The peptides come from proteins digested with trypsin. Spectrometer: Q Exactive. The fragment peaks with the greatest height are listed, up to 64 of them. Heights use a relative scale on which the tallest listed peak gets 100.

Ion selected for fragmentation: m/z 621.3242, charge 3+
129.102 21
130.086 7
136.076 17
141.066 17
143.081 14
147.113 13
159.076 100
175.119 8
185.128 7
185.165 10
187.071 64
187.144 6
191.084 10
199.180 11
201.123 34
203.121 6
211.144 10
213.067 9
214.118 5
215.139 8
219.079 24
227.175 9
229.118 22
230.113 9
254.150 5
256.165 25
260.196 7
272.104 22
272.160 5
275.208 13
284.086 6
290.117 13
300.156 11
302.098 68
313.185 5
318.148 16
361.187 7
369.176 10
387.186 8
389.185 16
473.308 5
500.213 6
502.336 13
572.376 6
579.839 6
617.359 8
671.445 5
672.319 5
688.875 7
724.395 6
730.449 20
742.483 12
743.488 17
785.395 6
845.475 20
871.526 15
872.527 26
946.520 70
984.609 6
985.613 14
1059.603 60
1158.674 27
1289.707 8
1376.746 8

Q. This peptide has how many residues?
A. It has 17 residues.

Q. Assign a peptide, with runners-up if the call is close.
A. DADLASMVITDLDQVKK - confident, 99%

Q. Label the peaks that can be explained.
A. 147.11 -> y1+; 275.21 -> y2+; 502.34 -> y4+; 617.36 -> y5+; 730.45 -> y6+; 845.48 -> y7+; 946.52 -> y8+; 1059.60 -> y9+; 1158.67 -> y10+; 579.84 -> y10++; 1289.71 -> y11+; 1376.75 -> y12+; 688.88 -> y12++; 724.40 -> y13++; 187.07 -> b2+; 302.10 -> b3+; 129.10 -> y1-H2O+; 130.09 -> y1-NH3+; 284.09 -> b3-H2O+; 159.08 -> a2+; 185.13 -> int. LA; 187.14 -> int. IT-CO; 191.08 -> int. SM-CO; 201.12 -> int. DL-CO; 215.14 -> int. IT; 219.08 -> int. SM; 229.12 -> int. DL; 254.15 -> int. LAS-H2O; 272.10 -> int. ASM-H2O; 272.16 -> int. LAS; 290.12 -> int. ASM; 300.16 -> int. ADL; 318.15 -> int. SMV; 387.19 -> int. DLAS; 389.19 -> int. ASMV
Likely co-fragmented peptide: AALLEAVVNVIK, 2+, precursor 620.39. Ions: 143.08 -> b2+; 256.17 -> b3+; 260.20 -> y2+; 473.31 -> y4+; 572.38 -> y5+; 671.45 -> y6+; 742.48 -> y7+; 871.53 -> y8+; 984.61 -> y9+